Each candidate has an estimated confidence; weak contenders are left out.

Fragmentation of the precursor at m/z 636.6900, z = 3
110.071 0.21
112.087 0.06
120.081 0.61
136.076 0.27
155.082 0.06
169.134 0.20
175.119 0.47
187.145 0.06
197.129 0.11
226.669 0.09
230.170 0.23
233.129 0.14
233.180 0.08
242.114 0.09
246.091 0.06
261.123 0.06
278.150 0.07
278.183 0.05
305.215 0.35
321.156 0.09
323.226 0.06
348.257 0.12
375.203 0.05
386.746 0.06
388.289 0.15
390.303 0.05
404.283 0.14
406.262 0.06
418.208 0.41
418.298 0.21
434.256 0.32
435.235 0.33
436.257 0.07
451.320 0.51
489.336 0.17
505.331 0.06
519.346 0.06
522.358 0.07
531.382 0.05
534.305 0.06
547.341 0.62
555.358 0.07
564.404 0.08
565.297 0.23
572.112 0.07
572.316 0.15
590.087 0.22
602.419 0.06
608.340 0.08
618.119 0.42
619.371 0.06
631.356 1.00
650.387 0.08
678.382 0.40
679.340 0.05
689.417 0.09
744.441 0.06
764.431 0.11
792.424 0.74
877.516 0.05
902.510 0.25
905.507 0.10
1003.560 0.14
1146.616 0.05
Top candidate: (tmtpro)-ELMNLTGTIPVPYR, 99%
Molecular formula: C80[13C]7H143N19[15N]2O24S; Theoretical neutral mass: 1907.0511 Da; Error: -1.5 ppm; Intensity explained: 58%; Bonds covered: 11 of 13; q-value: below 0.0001; Protein match: Tumor susceptibility gene 101 protein (TSG101, Q99816); Location: 51-64; Species: Homo sapiens; Neutral mass: 1907.048 Da
Fragment annotation: 631.356 = y5+, 792.424 = b4+, 547.341 = b2+, 175.119 = y1+, 418.208 = y3-NH3+, 678.382 = b3+, 305.215 = whole tag, 435.235 = y3+, 434.256 = b1+, 136.076 = imm(Y), 902.510 = y8+, 169.134 = internal-PV-CO, 233.129 = internal-PY-CO, 1003.560 = y9+, 764.431 = a4+, 197.129 = internal-PV, 905.507 = b5+, 321.156 = y2-NH3+, 650.387 = a3+, 261.123 = internal-PY, 744.441 = y6+, 246.091 = internal-MN, 406.262 = a1+, 534.305 = y4+, 519.346 = a2+, 112.087 = imm(R-NH3), 1146.616 = b8-H2O+, 877.516 = a5+

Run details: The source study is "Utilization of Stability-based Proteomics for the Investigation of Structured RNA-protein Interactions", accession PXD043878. In terms of species, the sample is from Homo sapiens. Recorded for this sample: strain: LNCaP; material: nuclear lysate. Digestion of the proteins employed trypsin. Fragmentation was carried out by HCD, with Orbitrap Exploris 480 as the instrument.